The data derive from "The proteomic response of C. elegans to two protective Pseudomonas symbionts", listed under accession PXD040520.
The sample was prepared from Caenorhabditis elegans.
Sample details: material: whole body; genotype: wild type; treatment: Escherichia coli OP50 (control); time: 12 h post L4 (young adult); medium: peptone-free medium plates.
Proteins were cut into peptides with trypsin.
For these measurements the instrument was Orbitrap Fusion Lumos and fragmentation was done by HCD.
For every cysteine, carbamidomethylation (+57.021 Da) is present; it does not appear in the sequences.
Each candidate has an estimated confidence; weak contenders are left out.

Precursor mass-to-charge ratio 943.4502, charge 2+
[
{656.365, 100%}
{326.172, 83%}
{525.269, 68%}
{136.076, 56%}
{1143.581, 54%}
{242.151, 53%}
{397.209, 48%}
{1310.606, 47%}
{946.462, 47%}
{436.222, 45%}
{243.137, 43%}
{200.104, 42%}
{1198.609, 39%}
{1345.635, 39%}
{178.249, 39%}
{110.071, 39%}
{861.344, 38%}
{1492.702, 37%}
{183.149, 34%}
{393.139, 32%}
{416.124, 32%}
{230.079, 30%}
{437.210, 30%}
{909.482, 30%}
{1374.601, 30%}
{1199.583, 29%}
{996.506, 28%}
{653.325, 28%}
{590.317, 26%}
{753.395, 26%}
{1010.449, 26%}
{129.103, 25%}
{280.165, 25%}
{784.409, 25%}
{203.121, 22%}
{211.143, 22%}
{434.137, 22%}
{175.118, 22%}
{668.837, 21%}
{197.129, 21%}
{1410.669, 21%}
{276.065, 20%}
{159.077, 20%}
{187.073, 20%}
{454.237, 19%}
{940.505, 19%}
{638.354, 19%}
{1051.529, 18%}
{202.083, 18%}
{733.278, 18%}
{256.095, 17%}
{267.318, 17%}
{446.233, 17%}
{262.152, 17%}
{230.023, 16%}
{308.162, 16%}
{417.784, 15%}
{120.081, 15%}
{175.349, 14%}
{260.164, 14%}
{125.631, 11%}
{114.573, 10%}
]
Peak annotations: y2 +QI 260.164 | y4 +DA 446.233 | y6 +PI 656.365 | y7 +Q 784.409 | b2 +CD 276.065 | b4 +SA 434.137 | b7 +LGE 733.278 | b9 +AG 861.344 | y2-H2O 242.151 | y2-NH3 243.137 | y6-H2O 638.354 | b4-H2O 416.124
Call: CDSALGEAGLGAQPIDAQI (confidence 0.90)
PTMs: only the fixed ones
Molecular formula: C78H128N22O30S
Monoisotopic mass: 1884.8887 Da
Precursor error: -1.5 ppm
Share of listed intensity explained: 21%
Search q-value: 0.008
Protein match: CSD domain-containing protein (cey-2, P91306)
Protein positions: 249-267
Protein's organism: Caenorhabditis elegans
Order not shown by the fragments: C1-D2, S3-A4, L5-E7, A8-G9, L10-A12, P14-I15, D16-A17, Q18-I19